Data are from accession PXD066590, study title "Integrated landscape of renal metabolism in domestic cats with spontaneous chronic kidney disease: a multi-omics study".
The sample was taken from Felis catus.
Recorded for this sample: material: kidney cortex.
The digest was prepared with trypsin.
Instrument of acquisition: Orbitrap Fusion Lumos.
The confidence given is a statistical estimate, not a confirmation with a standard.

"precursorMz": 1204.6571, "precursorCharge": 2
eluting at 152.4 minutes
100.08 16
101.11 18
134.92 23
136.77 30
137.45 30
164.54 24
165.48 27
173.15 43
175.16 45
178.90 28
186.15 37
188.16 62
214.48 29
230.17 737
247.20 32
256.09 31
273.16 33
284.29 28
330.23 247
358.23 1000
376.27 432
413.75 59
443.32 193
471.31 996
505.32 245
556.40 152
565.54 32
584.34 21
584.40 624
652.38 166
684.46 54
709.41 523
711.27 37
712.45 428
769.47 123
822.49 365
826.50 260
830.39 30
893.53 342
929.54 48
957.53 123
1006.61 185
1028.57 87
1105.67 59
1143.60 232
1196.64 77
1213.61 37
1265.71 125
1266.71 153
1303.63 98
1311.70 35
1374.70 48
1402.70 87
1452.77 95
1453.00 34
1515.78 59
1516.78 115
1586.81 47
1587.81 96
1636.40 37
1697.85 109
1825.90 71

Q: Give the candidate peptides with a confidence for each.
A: (tmt)-QLIQGGMADC(cam)VLALGFEK(tmt)
Match probability: 99%

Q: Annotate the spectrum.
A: {"376.27": "y1", "505.32": "y2", "652.38": "y3", "709.41": "y4", "822.49": "y5", "893.53": "y6", "1006.61": "y7", "1105.67": "y8", "1265.71": "y9", "358.23": "b1", "471.31": "b2", "584.40": "b3", "712.45": "b4", "769.47": "b5", "826.50": "b6", "957.53": "b7", "1028.57": "b8", "1143.60": "b9", "1303.63": "b10", "1402.70": "b11", "1515.78": "b12", "1586.81": "b13", "330.23": "a1", "443.32": "a2", "556.40": "a3", "684.46": "a4", "929.54": "a7", "1374.70": "a11", "230.17": "whole tag", "1266.71": "y9 iso1"}

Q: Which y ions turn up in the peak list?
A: y1, y2, y3, y4, y5, y6, y7, y8 and y9.

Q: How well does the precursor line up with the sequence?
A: A theoretical m/z of 1204.6577 puts the error at -0.5 ppm.